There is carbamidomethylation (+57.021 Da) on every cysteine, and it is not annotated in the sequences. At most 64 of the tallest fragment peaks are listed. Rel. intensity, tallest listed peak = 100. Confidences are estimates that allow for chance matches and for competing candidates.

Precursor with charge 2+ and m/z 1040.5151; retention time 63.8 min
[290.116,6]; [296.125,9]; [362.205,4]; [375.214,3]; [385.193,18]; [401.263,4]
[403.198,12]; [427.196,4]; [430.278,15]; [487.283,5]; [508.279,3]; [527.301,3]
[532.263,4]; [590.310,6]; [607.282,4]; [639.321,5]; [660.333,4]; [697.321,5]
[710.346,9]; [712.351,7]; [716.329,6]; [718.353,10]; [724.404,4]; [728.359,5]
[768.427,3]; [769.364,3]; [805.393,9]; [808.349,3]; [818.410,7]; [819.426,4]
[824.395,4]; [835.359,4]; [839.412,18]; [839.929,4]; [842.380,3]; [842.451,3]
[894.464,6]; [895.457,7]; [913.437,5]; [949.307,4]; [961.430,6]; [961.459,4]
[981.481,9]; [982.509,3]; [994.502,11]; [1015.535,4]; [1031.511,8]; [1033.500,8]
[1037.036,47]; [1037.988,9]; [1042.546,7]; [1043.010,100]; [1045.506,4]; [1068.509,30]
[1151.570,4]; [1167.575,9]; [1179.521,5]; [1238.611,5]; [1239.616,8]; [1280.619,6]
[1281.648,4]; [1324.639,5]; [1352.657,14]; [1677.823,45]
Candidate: MASLPDINAVSYDICGVVR
P(correct): 0.99
Also possible: none close
Mods: only the fixed ones | Molecular formula: C89H146N24O29S2 | Calculated mass: 2079.0129 Da | Precursor error: +1.3 ppm | Share of listed intensity explained: 39% | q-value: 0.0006 | Observed mass: 2079.016 Da | Residues the ladder does not order: M1-S3, P5-I7, D13-I14, G16-R19
Peaks accounted for: 290.116: b3 | 385.193: b4-H2O | 403.198: b4 | 430.278: y4 | 590.310: y5 | 710.346: b7-H2O | 728.359: b7 | 818.410: y7 | 824.395: b8-H2O | 839.412: y15^2 | 913.437: b9 | 981.481: y8 | 994.502: b10-H2O | 1031.511: prec-H2O^2 | 1068.509: y9 | 1167.575: y10 | 1238.611: y11 | 1352.657: y12 | 1677.823: y15

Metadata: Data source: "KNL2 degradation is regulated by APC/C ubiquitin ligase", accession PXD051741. The material is from Arabidopsis thaliana. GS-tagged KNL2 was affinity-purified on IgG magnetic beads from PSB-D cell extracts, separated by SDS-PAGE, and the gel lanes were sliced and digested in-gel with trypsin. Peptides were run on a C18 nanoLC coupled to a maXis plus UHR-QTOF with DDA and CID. Sample details: extract: IgG bead affinity purification, in-gel tryptic digest. The protease used was trypsin. The measurements were made on maXis.